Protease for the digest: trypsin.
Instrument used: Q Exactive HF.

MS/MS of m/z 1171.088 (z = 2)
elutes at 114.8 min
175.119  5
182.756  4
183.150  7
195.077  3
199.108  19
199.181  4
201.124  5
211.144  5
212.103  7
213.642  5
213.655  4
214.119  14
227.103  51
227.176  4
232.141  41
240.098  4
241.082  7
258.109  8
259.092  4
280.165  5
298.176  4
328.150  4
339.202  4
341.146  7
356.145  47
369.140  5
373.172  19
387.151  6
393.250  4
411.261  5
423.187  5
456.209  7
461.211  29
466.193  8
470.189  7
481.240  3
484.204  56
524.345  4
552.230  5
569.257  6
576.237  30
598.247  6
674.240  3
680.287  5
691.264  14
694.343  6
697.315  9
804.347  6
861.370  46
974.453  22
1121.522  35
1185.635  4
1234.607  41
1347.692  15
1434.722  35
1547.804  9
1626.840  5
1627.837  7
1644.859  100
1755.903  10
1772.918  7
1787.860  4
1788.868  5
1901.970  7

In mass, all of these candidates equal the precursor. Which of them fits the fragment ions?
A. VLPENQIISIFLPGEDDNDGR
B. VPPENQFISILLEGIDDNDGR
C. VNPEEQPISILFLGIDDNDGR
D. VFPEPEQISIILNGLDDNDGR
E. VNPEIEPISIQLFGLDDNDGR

Best fit: C
The counts of b and y ions that match are 6 for A, 7 for B, 19 for C, 7 for D and 11 for E.

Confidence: 99%
What each peak is: 1644.859 y15 | 484.204 internal PEEQ | 227.103 internal PE | 356.145 internal PEE | 861.370 y8 | 1234.607 y11 | 232.141 y2 | 1434.722 y13 | 1121.522 y10 | 576.237 y5 | 461.211 y4 | 974.453 y9 | 199.108 internal PE-CO | 1347.692 y12 | 691.264 y6 | 214.119 b2 | 1755.903 y16-NH3 | 1547.804 y14 | 697.315 b6 | 258.109 internal EQ | 341.146 internal NPE | 1627.837 y15-NH3 | 1772.918 y16 | 1901.970 y17 | 470.189 internal NPEE | 241.082 internal EE-H2O | 183.150 internal PI-CO | 212.103 internal NP | 694.343 internal PEEQPI | 804.347 y7 | 387.151 internal EEQ | 569.257 b5 | 280.165 internal PIS-H2O | 680.287 b6-NH3 | 423.187 b4-NH3 | 552.230 b5-NH3 | 211.144 internal PI | 411.261 internal PISI | 369.140 internal EEQ-H2O | 1626.840 y15-H2O | 175.119 y1 | 201.124 internal IS | 199.181 internal IL-CO | 298.176 internal PIS | 240.098 internal EQ-H2O | 524.345 internal PISIL | 227.176 internal IL | 339.202 internal QPI | 259.092 internal EE | 674.240 y6-NH3